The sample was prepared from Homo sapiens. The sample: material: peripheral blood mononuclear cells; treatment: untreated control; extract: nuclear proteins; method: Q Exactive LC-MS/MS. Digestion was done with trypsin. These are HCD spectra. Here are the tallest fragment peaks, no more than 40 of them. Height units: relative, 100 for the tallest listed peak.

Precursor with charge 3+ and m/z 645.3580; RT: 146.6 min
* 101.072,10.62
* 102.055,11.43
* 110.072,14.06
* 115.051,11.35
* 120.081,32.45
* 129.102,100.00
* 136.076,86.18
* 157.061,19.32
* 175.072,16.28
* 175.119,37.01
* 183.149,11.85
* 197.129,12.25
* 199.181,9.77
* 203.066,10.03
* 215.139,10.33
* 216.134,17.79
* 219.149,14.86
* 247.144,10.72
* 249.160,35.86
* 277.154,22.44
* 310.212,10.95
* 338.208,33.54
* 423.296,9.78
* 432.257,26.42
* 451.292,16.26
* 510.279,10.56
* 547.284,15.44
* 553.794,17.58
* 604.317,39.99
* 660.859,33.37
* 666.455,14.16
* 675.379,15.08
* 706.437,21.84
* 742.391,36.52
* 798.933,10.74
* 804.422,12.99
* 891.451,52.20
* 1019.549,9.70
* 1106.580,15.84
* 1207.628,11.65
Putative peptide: (-17.03)-QLLLYLTSKSEKDAVSR, probability 99%
Theoretical neutral mass: 1933.0520 Da
Precursor mass error: +0.1 ppm
Backbone bonds with an ion: 12 of 16
Protein match: E3 ubiquitin-protein ligase TRIP12 (TRIP12, Q14669)
Position in protein: 1166-1182
Precursor neutral mass: 1933.052 Da
Order not fixed by the main ion series: Q1-L3, A14-S16
Annotated peaks: imm(Q) at 101.072, imm(E) at 102.055, imm(Y) at 136.076, y1 at 175.119, a2 at 197.129, internal-LT at 215.139, internal-SK at 216.134, internal-LY-CO at 249.160, internal-LY at 277.154, a3 at 310.212, b3 at 338.208, a4 at 423.296, y4 at 432.257, b4 at 451.292, y9++ at 510.279, y5 at 547.284, y10++ at 553.794, y11++ at 604.317, y12++ at 660.859, y6 at 675.379, y13++ at 742.391, y14++ at 798.933, y7 at 804.422, y8 at 891.451, y9 at 1019.549, y10 at 1106.580, y11 at 1207.628